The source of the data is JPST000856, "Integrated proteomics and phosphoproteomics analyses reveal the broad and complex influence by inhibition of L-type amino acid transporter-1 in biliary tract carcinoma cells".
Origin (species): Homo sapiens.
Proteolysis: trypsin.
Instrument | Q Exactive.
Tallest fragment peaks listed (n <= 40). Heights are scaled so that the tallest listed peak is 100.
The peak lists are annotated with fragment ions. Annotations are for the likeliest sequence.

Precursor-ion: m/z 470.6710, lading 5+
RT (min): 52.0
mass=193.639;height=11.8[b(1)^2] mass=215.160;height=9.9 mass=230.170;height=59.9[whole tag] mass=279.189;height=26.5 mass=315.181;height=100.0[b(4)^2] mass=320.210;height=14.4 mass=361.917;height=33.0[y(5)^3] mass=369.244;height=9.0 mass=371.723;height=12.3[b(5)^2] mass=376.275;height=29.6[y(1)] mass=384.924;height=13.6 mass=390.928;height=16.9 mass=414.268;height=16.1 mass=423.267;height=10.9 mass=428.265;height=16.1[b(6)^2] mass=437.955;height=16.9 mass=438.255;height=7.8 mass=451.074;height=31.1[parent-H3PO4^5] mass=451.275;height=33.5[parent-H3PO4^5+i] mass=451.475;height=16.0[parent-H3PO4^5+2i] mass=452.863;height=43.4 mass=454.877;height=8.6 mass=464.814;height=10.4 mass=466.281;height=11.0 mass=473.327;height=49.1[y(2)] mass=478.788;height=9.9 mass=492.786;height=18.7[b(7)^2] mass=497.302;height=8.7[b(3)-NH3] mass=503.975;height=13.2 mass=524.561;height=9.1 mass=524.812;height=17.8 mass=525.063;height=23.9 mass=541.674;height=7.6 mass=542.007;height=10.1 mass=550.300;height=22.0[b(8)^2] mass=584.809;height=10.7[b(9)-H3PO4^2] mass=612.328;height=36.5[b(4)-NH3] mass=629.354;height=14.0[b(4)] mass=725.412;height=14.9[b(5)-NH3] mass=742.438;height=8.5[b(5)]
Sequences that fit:
1) [+229.1629]-RAGDLLEDS[+79.9663]PK[+229.1629]RPK[+229.1629] | 0.99
Theoretical neutral mass: 2348.3186 Da
Precursor mass error: +0.0 ppm
Intensity explained: 63%
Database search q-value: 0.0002
Order taken from the database: A2-D4, P10-R12